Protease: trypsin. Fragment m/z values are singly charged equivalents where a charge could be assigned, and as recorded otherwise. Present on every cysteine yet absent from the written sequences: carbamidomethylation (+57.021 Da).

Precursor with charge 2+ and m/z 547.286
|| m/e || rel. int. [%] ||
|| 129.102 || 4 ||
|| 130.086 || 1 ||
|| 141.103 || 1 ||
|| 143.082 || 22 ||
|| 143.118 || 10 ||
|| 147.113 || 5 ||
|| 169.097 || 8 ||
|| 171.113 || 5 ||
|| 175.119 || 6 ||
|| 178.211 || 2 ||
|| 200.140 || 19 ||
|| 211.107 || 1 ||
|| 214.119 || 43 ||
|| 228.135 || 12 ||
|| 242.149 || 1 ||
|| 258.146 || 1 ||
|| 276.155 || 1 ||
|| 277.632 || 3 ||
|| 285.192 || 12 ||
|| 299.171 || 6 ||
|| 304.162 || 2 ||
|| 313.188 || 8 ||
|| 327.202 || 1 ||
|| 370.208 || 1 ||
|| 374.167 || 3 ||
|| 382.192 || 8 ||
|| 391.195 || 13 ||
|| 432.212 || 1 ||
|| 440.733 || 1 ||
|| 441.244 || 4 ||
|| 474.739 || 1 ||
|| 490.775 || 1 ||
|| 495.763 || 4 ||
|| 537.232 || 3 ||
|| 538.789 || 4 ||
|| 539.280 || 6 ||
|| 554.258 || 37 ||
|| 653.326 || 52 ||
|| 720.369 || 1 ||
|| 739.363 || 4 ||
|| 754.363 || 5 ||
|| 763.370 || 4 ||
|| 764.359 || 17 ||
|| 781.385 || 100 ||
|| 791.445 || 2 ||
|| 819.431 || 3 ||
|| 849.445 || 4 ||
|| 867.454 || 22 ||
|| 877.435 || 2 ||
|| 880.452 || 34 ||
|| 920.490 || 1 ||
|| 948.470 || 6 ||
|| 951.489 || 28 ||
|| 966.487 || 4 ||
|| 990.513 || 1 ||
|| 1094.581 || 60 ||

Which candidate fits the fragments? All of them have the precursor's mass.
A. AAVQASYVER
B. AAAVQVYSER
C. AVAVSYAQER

B
Matches among the b and y ions: 8 for A, 13 for B and 5 for C.

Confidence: very high, 99%
Fragment annotation: b2+ = 143.082, AV-CO internal = 143.118, AV internal = 171.113, y1+ = 175.119, VQ-CO internal = 200.140, b3+ = 214.119, VQ internal = 228.135, AAV internal = 242.149, a4+ = 285.192, AVQ internal = 299.171, y2+ = 304.162, b4+ = 313.188, VQV internal = 327.202, AAVQ internal = 370.208, y3-NH3+ = 374.167, y6-H2O++ = 382.192, y3+ = 391.195, y7-NH3++ = 432.212, y7++ = 440.733, b5+ = 441.244, y4-NH3+ = 537.232, y4+ = 554.258, y5+ = 653.326, y6-H2O+ = 763.370, y6-NH3+ = 764.359, y6+ = 781.385, y7+ = 880.452, y8+ = 951.489